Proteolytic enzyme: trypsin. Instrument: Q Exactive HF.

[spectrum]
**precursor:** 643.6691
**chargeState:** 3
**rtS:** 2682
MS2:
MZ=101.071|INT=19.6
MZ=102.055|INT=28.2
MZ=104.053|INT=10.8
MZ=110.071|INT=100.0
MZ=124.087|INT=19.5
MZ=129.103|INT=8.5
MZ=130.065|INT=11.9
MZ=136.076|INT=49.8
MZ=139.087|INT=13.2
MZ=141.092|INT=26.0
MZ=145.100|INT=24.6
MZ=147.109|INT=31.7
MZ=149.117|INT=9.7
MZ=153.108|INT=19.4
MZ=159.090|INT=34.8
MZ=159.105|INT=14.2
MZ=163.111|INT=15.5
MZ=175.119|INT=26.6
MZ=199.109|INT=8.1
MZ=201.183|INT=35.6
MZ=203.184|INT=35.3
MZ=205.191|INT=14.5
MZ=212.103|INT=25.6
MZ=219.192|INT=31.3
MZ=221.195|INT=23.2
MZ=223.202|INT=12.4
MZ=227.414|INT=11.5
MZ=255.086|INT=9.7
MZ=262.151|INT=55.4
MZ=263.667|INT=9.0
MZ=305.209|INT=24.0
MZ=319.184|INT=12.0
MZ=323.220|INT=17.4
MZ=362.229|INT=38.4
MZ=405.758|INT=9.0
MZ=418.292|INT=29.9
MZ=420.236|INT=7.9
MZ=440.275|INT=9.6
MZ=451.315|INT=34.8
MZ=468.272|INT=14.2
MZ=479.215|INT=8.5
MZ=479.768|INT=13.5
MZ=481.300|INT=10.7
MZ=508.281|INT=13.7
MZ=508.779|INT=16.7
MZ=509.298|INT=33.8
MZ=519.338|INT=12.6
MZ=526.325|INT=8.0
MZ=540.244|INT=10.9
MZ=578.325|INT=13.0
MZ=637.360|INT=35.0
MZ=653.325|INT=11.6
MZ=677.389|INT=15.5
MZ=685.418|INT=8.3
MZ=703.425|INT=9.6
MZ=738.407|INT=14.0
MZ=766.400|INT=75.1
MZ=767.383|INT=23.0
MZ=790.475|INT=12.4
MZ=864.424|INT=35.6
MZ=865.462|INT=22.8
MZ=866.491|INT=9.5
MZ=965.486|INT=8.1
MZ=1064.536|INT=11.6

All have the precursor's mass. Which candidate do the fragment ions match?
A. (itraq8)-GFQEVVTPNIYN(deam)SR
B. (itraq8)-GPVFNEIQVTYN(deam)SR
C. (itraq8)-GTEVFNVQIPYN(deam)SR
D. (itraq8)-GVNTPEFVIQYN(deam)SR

A fits best.

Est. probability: 98%
Assignments:
  101.071 imm. Q
  102.055 imm. E
  136.076 imm. Y
  175.119 y_1
  262.151 y_2
  362.229 b_1
  479.215 int. IYN(deam)S
  481.300 a_2
  509.298 b_2
  540.244 y_4
  637.360 b_3
  653.325 y_5
  738.407 a_4
  766.400 b_4
  767.383 y_6
  864.424 y_7
  865.462 b_5
  965.486 y_8
  1064.536 y_9